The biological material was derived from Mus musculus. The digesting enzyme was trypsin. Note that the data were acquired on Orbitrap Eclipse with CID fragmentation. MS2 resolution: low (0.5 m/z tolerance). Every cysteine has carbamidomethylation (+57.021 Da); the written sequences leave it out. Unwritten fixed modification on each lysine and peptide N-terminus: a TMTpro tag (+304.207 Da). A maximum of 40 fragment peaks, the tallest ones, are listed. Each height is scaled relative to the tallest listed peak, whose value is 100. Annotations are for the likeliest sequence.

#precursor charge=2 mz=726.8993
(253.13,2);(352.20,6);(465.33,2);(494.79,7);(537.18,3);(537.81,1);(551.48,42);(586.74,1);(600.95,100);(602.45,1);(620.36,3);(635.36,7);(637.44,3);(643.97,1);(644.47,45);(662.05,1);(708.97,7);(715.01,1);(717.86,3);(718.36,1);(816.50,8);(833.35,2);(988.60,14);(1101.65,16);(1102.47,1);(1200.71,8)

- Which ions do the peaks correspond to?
  253.13 = y2 +SF | 352.20 = y3 +V | 465.33 = y4 +I | 637.44 = y6 +GD | 620.36 = b3 +VTD | 816.50 = b5 +PV | 988.60 = b7 +GD | 1101.65 = b8 +I | 1200.71 = b9 +V | 718.36 = y7-H2O | 717.86 = prec-H2O²⁺ | 1102.47 = b8+i

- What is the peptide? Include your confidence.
  VTDPVGDIVSF (99%)

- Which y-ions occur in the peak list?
  y2, y3, y4 and y6.

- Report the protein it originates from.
  FAS-associated factor 2 (Faf2, Q3TDN2), residues 129 to 139.

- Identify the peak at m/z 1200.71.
  The peak at m/z 1200.71 is b9: the first 9 residues (VTDPVGDIV), charge 1+.

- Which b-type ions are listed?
  b3, b5, b7, b8 and b9.